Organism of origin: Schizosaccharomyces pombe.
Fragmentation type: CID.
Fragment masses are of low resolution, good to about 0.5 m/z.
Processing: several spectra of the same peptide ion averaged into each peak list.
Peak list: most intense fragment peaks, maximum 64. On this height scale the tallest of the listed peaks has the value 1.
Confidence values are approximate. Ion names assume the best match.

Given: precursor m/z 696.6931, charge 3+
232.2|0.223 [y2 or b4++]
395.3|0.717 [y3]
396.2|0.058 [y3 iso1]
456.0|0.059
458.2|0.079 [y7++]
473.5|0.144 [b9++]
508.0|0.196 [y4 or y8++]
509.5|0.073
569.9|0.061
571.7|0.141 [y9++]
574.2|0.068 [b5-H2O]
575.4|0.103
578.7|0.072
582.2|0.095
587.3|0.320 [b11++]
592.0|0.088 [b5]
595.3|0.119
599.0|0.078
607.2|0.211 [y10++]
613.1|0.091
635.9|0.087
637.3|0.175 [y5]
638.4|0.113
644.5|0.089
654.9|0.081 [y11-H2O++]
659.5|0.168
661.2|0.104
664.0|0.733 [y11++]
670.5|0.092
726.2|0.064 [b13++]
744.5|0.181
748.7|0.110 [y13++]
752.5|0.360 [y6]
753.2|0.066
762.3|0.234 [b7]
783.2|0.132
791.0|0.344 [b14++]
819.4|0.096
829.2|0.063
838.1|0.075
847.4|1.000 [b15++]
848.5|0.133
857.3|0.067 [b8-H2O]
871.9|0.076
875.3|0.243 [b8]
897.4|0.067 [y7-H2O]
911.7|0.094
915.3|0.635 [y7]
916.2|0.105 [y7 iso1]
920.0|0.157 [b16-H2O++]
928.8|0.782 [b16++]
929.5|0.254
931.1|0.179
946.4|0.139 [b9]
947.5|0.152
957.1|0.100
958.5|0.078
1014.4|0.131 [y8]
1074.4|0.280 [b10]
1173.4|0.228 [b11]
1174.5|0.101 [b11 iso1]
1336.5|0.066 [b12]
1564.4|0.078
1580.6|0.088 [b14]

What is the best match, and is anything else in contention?
- FTTIEGLLAQVYDELYGR (confidence 99%)

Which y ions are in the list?
y3, y5, y6, y7, y8, y9, y10, y11 and y13.

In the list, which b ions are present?
b5, b7, b8, b9, b10, b11, b12, b13, b14, b15 and b16.

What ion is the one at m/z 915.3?
The peak at m/z 915.3 is y7: the last 7 residues (YDELYGR), charge 1+.